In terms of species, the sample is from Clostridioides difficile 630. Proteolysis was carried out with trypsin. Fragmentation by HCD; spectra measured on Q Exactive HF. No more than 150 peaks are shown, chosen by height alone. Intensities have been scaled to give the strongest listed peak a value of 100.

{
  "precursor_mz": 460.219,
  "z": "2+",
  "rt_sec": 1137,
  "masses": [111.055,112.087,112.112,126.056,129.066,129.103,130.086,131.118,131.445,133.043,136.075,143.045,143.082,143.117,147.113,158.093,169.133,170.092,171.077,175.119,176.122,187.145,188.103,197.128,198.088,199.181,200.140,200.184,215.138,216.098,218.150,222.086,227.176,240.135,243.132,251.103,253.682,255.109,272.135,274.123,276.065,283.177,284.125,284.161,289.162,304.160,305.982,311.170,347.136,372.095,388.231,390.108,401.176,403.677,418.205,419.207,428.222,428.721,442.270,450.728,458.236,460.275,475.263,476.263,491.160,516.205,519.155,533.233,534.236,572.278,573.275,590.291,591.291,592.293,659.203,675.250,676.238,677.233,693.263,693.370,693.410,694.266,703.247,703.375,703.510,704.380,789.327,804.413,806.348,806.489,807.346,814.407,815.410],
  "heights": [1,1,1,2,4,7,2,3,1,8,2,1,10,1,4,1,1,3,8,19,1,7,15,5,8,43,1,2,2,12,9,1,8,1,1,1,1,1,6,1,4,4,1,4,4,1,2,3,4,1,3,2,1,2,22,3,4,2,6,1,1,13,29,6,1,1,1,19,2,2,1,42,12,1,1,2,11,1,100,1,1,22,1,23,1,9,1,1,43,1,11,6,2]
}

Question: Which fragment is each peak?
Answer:
y1: 175.119
y2: 304.160
y3: 418.205
y4: 533.233
y5: 693.263
y5^2+: 347.136
y6: 806.348
y6^2+: 403.677
b2: 227.176
y1-NH3: 158.093
y3-NH3: 401.176
y4-NH3: 516.205
y5-H2O: 675.250
y5-NH3: 676.238
y6-NH3: 789.327
a2: 199.181
internal-LC(cam): 274.123
internal-C(cam)D: 276.065
internal-C(cam)DN: 390.108
internal-C(cam)DNE: 519.155
imm R-NH3: 112.087
imm C(cam): 133.043
y1 iso1: 176.122
a2 iso1: 200.184
y3 iso1: 419.207
y4 iso1: 534.236
y5 iso1: 694.266
y6 iso1: 807.346

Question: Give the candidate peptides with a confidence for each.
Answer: ILC(cam)DNER
Probability correct: 98%

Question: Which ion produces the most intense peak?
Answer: That's y5 at m/z 693.263, in other words the last 5 residues (CDNER), charge 1+.

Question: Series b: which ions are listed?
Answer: b2.

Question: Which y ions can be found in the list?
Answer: y1, y2, y3, y4, y5 and y6.